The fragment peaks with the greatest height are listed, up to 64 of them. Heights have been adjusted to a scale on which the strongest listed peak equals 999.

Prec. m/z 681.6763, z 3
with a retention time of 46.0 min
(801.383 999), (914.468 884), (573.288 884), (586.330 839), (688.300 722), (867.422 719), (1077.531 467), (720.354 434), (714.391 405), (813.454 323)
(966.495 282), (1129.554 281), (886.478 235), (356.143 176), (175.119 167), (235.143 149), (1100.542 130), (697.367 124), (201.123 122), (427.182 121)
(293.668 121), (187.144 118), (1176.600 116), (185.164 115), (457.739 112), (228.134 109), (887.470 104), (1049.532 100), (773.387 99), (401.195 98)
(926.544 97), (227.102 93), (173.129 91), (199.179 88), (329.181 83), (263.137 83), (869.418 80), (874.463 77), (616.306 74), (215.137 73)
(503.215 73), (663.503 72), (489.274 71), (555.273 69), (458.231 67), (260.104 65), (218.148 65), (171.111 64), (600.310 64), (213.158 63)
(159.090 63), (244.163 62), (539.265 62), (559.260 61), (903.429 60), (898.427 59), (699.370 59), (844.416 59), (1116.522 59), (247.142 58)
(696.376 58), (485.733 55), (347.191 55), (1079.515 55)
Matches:
* RNNSSELIYVFFPEEAK | 0.99
Mods: none
Molecular formula: C93H139N23O29
Theoretical neutral mass: 2042.0109 Da
Share of listed intensity explained: 65%
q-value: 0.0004
Precursor neutral mass: 2042.007 Da
What each peak is: y2-NH3 (201.12); y2 (218.15); int. PE (227.10); int. YV-CO (235.14); int. VF (247.14); int. YV (263.14); y3-H2O (329.18); y3 (347.19); int. PEE (356.14); b7 2+ (401.20); int. PEEA (427.18); b8 2+ (457.74); int. FPEE (503.22); b9 2+ (539.27); y5-H2O (555.27); b5 (559.26); y5 (573.29); b6 (688.30); y6 (720.35); a7 (773.39); b7 (801.38); y7 (867.42); a8 (886.48); b8 (914.47); y8 (966.50); a9 (1049.53); b9 (1077.53); y9 (1129.55); b10 (1176.60)

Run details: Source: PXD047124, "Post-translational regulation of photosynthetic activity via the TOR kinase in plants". The specimen is from Nicotiana benthamiana. Sample conditions: material: leaf; treatment: AZD-8055 (TOR inhibitor); dose: 10 µM. Proteolytic enzyme: trypsin. MS/MS on Q Exactive, fragmentation by HCD.